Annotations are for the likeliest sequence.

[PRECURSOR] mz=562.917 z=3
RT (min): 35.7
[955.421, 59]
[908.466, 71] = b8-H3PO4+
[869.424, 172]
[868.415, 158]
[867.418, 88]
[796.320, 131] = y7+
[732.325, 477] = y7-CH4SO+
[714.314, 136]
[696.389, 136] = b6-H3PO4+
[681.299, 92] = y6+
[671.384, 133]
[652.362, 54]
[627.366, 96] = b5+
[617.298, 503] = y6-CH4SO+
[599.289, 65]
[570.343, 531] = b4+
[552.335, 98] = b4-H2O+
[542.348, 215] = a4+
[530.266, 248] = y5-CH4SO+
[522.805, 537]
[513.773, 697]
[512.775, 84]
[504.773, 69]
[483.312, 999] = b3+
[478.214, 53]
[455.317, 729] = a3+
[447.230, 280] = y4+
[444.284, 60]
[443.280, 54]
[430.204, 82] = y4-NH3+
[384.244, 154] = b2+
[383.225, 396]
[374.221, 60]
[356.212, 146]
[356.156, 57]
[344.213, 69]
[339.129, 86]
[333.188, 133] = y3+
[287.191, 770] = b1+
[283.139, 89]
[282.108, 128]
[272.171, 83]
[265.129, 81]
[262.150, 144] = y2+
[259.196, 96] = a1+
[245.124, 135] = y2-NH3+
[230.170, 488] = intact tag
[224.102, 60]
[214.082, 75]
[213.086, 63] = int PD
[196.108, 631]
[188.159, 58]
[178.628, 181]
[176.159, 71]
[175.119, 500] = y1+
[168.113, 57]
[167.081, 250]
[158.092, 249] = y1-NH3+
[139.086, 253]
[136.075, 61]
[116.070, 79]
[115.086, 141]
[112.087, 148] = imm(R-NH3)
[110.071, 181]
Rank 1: [+229.1629]-GPVSGS[+79.9663]PDSM[+15.9949]NASR (firm, 99%)
Mods: a TMT 6/10/11-plex tag on the N-terminus, phosphorylation on S6 and oxidation on M10
Theoretical neutral mass: 1685.7283 Da
Bonds covered: 11 of 13
Organism: Homo sapiens
Precursor neutral mass: 1685.729 Da
Order taken from the database: S6-P7, S9-M10

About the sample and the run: The sample originates from Homo sapiens. Conditions of this sample: material: biliary tract cancer cells; strain: KKU-100; time: 30 min; extract: Fe(III)-IMAC phosphopeptide enrichment. The proteins underwent trypsin digestion. Tandem mass spectra were obtained on Q Exactive.